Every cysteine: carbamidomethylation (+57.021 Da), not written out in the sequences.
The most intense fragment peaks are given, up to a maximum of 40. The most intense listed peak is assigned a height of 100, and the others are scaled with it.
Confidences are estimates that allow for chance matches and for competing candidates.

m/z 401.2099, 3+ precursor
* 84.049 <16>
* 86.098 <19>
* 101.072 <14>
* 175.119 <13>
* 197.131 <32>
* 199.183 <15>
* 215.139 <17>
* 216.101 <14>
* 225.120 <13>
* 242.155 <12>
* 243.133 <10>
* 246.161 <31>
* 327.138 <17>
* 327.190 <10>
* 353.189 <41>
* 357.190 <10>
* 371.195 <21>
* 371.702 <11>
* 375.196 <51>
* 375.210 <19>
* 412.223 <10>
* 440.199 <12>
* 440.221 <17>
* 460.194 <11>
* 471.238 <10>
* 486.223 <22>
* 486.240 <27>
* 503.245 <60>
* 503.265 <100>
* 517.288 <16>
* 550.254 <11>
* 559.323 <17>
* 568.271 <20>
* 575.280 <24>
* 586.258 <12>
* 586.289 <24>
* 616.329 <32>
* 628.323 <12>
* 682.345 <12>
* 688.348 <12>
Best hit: ELQSQIQEAR (confidence 0.99)
Modifications: none; Molecular formula: C49H84N16O19; Bond coverage: 7 of 9; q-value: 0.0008; Protein match: Dolichol-phosphate mannosyltransferase subunit 3 (DPM3, Q9P2X0); Species: Homo sapiens; Order taken from the database: E1-L2, S4-Q5
Fragment annotation:
175.119,y1
246.161,y2
375.196,y3
503.265,y4
243.133,b2
371.195,b3
586.289,b5
357.190,y3-H2O
486.223,y4-NH3
471.238,y8-H2O 2+
225.120,b2-H2O
353.189,b3-H2O
440.221,b4-H2O
568.271,b5-H2O
682.345,b6-NH3
215.139,a2
216.101,int. QS
86.098,imm L/I
101.072,imm Q

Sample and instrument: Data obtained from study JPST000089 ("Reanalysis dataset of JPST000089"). In terms of species, the sample is from Homo sapiens. Conditions of this sample: strain: TIG-120; material: dermal fibroblast cells. Cleaved with trypsin. MS/MS acquired on TripleTOF 5600.